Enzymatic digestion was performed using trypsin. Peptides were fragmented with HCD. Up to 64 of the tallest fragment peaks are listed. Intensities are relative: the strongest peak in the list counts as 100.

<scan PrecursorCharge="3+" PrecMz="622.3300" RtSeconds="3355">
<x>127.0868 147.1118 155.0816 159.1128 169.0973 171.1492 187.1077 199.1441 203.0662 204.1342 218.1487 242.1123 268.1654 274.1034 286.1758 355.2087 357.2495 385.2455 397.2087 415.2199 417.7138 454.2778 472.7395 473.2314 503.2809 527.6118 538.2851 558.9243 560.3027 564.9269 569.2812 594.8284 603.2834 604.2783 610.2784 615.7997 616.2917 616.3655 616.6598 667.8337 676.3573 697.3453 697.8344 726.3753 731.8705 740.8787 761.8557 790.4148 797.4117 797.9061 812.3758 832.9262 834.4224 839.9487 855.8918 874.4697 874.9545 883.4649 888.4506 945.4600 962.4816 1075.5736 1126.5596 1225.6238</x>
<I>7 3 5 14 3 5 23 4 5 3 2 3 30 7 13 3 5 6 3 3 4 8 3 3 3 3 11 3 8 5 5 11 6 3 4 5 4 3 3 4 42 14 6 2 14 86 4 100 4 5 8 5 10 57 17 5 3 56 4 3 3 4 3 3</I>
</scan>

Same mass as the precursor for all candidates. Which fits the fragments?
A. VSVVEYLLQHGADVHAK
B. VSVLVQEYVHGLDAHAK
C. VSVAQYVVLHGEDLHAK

A, that is, VSVVEYLLQHGADVHAK. In terms of matched b and y ions, the counts are 18 for A, 8 for B and 8 for C.

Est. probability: 0.90
Explained peaks: y(1) = 147.1118, a(2) = 159.1128, b(2)-H2O = 169.0973, int. VV-CO = 171.1492, b(2) = 187.1077, int. VV = 199.1441, y(2) = 218.1487, b(3)-H2O = 268.1654, b(3) = 286.1758, y(3) = 355.2087, a(4) = 357.2495, b(4) = 385.2455, int. SVVE = 415.2199, y(8)++ = 417.7138, y(4) = 454.2778, y(9)-H2O++ = 472.7395, y(9)-NH3++ = 473.2314, y(10)++ = 538.2851, y(15)+++ = 560.3027, y(11)++ = 594.8284, precursor-NH3+++ = 616.6598, y(12)++ = 676.3573, y(13)-H2O++ = 731.8705, y(13)++ = 740.8787, y(14)++ = 790.4148, y(8) = 834.4224, y(15)++ = 839.9487, y(16)-NH3++ = 874.9545, y(16)++ = 883.4649, y(9)-NH3 = 945.4600, y(9) = 962.4816, y(10) = 1075.5736